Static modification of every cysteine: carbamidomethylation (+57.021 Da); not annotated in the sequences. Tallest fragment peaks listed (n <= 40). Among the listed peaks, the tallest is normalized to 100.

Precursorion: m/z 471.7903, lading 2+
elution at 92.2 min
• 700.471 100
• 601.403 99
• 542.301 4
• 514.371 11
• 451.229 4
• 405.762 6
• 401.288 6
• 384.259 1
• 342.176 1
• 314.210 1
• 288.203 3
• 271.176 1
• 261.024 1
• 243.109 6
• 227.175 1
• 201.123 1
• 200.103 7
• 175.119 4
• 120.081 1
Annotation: 175.119 = y1 +R | 288.203 = y2 +I | 401.288 = y3 +L | 514.371 = y4 +L | 601.403 = y5 +S | 700.471 = y6 +V | 243.109 = b2 +[Carbamyl]-AQ | 342.176 = b3 +V | 271.176 = y2-NH3 | 384.259 = y3-NH3 | 405.762 = y7-H2O++ | 201.123 = SL internal | 227.175 = LL internal | 314.210 = SLL internal
Peptide call: [Carbamyl]-AQVSLLIR (90%)
Calculated mass: 941.5658 Da
Precursor error: +0.2 ppm
Share of listed intensity explained: 93%
Backbone bonds with an ion: 6 of 7
Protein match: Prohibitin-2 (PHB2, Q99623)
Residues: 158-165
Protein's organism: Homo sapiens
Order not shown by the fragments: A1-Q2

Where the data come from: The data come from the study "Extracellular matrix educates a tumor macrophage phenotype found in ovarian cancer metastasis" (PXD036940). The sample analysed here came from Homo sapiens. Experimental condition: clinical group: ovarian cancer metastasis; extract: ECM enrichment, urea solubilization, trypsin digest. The digesting enzyme was trypsin. Spectra were acquired on Q Exactive.